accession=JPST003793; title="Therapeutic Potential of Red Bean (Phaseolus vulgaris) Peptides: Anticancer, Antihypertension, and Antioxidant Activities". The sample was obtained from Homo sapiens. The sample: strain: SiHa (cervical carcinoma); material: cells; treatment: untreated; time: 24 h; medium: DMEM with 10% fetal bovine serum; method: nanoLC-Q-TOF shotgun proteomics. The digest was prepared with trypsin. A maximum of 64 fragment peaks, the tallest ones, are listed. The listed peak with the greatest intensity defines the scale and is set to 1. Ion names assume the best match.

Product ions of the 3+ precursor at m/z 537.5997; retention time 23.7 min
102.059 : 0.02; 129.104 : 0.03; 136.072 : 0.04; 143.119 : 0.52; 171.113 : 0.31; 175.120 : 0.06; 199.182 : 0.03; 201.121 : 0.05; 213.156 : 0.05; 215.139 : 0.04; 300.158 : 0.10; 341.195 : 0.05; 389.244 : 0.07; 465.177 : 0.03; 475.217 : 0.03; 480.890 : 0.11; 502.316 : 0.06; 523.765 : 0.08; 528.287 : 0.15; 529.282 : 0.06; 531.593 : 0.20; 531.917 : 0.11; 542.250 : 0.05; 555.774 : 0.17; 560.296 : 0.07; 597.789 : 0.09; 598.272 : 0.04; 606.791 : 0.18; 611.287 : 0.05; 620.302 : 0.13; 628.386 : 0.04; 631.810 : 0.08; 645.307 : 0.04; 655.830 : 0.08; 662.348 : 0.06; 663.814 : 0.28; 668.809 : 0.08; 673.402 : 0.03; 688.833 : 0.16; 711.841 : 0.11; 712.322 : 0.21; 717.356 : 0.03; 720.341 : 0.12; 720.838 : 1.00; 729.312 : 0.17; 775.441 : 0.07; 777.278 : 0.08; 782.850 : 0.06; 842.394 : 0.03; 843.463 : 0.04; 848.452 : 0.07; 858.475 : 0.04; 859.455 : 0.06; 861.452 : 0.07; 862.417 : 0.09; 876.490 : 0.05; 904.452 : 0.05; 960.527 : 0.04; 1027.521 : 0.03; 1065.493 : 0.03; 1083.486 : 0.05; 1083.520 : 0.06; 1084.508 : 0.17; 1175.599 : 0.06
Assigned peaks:
  143.12 a2+
  171.11 b2+
  175.12 y1+
  215.14 TL internal
  531.59 parent-H2O+++
  531.92 parent-NH3+++
  555.77 y9++
  611.29 y10-H2O++
  620.30 y10++
  628.39 y5-H2O+
  663.81 y11++
  711.84 y12-H2O++
  712.32 y12-NH3++
  720.84 y12++
  775.44 y6+
  858.48 y7-H2O+
  859.46 y7-NH3+
  876.49 y7+
  1175.60 y10-CH4SO+
Peptide: GLNSESM(ox)TEETLKR
Assignment confidence: 99%
PTMs: oxidation on M7 | Mass error: +9.6 ppm | Taxon: Homo sapiens | Residues whose order the peaks leave open: G1-L2, S6-M7, E9-K13